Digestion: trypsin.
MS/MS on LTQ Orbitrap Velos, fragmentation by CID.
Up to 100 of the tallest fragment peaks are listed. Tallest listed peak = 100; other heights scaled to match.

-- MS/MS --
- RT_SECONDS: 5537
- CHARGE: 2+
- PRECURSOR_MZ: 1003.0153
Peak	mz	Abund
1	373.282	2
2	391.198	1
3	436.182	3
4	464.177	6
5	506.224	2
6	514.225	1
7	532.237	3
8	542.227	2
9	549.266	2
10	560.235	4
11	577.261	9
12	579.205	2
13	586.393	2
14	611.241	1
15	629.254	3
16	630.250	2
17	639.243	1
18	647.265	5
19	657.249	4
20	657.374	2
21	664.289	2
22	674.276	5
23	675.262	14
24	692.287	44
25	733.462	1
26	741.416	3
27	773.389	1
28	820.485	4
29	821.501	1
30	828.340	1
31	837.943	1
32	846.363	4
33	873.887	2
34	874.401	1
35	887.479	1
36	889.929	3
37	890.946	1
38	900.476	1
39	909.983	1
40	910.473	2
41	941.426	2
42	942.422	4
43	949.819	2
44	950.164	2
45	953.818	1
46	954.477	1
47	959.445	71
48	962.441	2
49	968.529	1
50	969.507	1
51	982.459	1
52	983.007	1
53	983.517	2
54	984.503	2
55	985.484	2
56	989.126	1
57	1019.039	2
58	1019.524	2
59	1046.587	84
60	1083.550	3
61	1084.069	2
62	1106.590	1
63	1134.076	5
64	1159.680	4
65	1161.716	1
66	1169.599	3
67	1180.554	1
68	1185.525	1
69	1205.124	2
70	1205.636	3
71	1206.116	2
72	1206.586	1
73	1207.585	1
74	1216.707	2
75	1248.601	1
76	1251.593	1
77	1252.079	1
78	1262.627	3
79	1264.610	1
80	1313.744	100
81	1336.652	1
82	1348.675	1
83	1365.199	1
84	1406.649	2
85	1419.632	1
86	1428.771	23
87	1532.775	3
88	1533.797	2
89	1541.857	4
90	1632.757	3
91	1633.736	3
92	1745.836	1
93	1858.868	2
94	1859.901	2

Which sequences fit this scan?
1. GENYLDPGLPESFNVLIK: firm

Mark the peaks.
{"y3": 373.282, "NYL internal": 391.198, "a4": 436.182, "b4": 464.177, "NYLD internal": 506.224, "a5": 549.266, "b5-NH3": 560.235, "b5": 577.261, "y5": 586.393, "y12++": 657.374, "a6": 664.289, "b6-H2O": 674.276, "b6-NH3": 675.262, "b6": 692.287, "y6": 733.462, "y7": 820.485, "b8": 846.363, "y16++": 909.983, "b9-H2O": 941.426, "b9-NH3": 942.422, "b9": 959.445, "y9": 1046.587, "y10": 1159.680, "y12": 1313.744, "b13": 1419.632, "y13": 1428.771, "y14": 1541.857, "b15": 1632.757, "b16": 1745.836}